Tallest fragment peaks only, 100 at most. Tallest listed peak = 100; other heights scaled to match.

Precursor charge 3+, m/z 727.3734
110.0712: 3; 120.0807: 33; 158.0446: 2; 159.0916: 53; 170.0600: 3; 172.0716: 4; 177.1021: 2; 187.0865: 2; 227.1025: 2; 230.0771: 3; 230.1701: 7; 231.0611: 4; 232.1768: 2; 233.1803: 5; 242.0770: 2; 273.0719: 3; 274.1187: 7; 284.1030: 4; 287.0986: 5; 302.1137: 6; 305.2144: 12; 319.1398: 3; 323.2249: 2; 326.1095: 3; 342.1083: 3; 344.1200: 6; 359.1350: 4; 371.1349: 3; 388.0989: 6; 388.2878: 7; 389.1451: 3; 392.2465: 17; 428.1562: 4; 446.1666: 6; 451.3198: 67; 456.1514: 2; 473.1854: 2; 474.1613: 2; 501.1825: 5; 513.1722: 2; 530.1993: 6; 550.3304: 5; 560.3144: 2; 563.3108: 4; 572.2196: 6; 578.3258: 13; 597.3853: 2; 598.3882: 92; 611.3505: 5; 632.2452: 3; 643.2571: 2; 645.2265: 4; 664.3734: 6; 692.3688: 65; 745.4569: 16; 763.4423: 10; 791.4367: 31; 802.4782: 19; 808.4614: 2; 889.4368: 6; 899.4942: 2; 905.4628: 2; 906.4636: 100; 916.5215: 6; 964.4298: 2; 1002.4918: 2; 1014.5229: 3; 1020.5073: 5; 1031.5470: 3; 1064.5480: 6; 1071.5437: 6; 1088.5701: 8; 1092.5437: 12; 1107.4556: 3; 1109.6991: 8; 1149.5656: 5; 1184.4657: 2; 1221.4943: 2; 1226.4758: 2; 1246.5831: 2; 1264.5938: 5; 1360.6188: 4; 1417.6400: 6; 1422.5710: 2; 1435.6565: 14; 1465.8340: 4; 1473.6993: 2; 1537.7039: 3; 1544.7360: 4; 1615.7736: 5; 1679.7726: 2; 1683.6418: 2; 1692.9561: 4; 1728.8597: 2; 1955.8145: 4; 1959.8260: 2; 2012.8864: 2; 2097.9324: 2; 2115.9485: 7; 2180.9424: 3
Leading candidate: [TMTpro]-SWNVDWGDNGFFK[TMTpro], 99%
Formula: C90[13C]14H144N20[15N]4O27
Calculated mass: 2179.0984 Da
Precursor mass error: -0.0 ppm
Explained intensity: 77%
Protein: Cathepsin B (Ctsb, P00787)
Specificity: one end was not made by the enzyme
Matched peaks: imm. F 120.08, imm. W 159.09, NG internal 172.07, DN internal 230.08, DW-CO internal 274.12, GDN internal 287.10, DW internal 302.11, intact tag 305.21, NGF internal 319.14, GDNG internal 344.12, DWG internal 359.14, b1 392.25, y1 451.32, DWGD internal 474.16, a2 550.33, b2-H2O 560.31, b2 578.33, y2 598.39, a3 664.37, b3 692.37, y3 745.46, a4 763.44, b4 791.44, y4 802.48, b5-NH3 889.44, y5-NH3 899.49, b5 906.46, y5 916.52, y6-NH3 1014.52, y6 1031.55, a6 1064.55, y7-NH3 1071.54, y7 1088.57, b6 1092.54, b7 1149.57, b8-H2O 1246.58, b8 1264.59, b9-H2O 1360.62, b10-H2O 1417.64, b10 1435.66

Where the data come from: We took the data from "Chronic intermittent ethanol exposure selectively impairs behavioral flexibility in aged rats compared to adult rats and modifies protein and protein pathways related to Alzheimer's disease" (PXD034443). Origin (species): Rattus norvegicus. Conditions of this sample: material: hippocampus; time: aged (70 weeks old at start); tmt mix: ethanol gavage and water gavage rats; fraction: 10. The protease here was trypsin. Analysis was carried out on Q Exactive HF.